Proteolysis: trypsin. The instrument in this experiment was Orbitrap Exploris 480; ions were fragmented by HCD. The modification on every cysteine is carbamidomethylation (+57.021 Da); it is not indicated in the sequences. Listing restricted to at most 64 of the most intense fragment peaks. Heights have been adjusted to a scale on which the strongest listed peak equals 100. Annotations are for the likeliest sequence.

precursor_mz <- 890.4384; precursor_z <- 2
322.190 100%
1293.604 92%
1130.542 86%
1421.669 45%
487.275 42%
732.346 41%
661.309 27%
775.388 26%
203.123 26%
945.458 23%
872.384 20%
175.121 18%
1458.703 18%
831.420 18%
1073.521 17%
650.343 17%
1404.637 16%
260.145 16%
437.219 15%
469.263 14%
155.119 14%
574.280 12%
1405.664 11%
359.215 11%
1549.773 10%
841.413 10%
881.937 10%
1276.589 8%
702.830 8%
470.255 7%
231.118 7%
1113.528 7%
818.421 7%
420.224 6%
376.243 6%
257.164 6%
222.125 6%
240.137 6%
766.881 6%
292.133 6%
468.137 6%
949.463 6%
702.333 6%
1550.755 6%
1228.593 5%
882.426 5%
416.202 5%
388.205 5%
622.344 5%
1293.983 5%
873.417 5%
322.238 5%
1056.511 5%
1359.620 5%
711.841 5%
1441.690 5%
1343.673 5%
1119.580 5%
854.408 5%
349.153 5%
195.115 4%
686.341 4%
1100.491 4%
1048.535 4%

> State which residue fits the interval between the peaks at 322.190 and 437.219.
Peak-to-peak difference 115.029; matches aspartate (D), residue mass 115.027.

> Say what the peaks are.
175.121 -> y1, 322.190 -> y2, 437.219 -> y3, 574.280 -> y4, 661.309 -> y5, 732.346 -> y6, 831.420 -> y7, 945.458 -> y8, 1073.521 -> y9, 1130.542 -> y10, 1293.604 -> y11, 1421.669 -> y12, 1549.773 -> y13, 775.388 -> y13++, 231.118 -> b2, 359.215 -> b3, 487.275 -> b4, 650.343 -> b5, 949.463 -> b8, 1048.535 -> b9, 1119.580 -> b10, 1343.673 -> b12, 1458.703 -> b13, 1056.511 -> y9-NH3, 1113.528 -> y10-NH3, 1276.589 -> y11-NH3, 1404.637 -> y12-NH3, 702.333 -> y12-H2O++, 702.830 -> y12-NH3++, 766.881 -> y13-NH3++, 469.263 -> b4-H2O, 470.255 -> b4-NH3, 1441.690 -> b13-NH3, 203.123 -> a2, 622.344 -> a5, 881.937 -> prec-NH3++, 257.164 -> int(KQ), 260.145 -> int(MK), 292.133 -> int(QY), 349.153 -> int(QYG), 388.205 -> int(MKQ)

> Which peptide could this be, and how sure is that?
VMKQYGQNVASHDFR [99%]

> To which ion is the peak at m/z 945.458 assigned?
The peak at m/z 945.458 is the ion y8, which here means the last 8 residues (NVASHDFR), charge 1+.

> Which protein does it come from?
Egg-specific protein (693022, Q17219), residues 450 to 464.